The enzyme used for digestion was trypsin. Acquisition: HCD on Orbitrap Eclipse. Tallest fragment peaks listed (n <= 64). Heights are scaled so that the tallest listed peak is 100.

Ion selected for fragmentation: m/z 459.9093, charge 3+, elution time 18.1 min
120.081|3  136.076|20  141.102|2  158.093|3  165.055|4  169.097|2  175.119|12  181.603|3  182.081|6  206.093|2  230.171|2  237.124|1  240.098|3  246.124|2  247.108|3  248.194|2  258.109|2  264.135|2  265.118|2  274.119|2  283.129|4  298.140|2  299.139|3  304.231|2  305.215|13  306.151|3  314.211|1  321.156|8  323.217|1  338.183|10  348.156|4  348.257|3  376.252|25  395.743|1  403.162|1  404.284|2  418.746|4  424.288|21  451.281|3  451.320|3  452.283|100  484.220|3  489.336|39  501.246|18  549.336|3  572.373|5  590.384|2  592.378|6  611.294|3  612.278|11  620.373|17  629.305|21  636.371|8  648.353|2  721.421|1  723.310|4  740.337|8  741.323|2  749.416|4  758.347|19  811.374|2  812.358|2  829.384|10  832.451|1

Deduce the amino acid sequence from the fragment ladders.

For the precursor at m/z 459.9093 in charge state 3+, the neutral mass is 1376.706 Da.

For the y series, read from the C-terminus and start from water plus a proton (19.018):
y1 175.119: +156.101 = R
y2 338.183: +163.064 = Y
y3 501.246: +163.063 = Y
y4 629.305: +128.059 = Q
y5 758.347: +129.042 = E
y6 829.384: +71.037 = A
Last y ion to MH+: 548.33 = a gap, perhaps F + P, or L/I + M, after taking off the terminal +304.21

b series, N-terminal end first, starting from the mass of a proton (1.007):
b1 452.283: +451.276 = F with the terminal +304.21
b2 549.336: +97.053 = P
b3 620.373: +71.037 = A
b4 749.416: +129.043 = E

Matched peptide: [+304.2071]-FPAEQYYR. Calculated mass: 1376.705 Da.

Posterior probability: 0.99
Annotation:
120.081 imm F
136.076 imm Y
141.102 internal PA-CO
158.093 y1-NH3
169.097 internal PA
175.119 y1
240.098 internal EQ-H2O
258.109 internal EQ
298.140 internal PAE
305.215 tag ion
321.156 y2-NH3
338.183 y2
424.288 a1
452.283 b1
484.220 y3-NH3
501.246 y3
549.336 b2
592.378 a3
611.294 y4-H2O
612.278 y4-NH3
620.373 b3
629.305 y4
721.421 a4
740.337 y5-H2O
741.323 y5-NH3
749.416 b4
758.347 y5
811.374 y6-H2O
812.358 y6-NH3
829.384 y6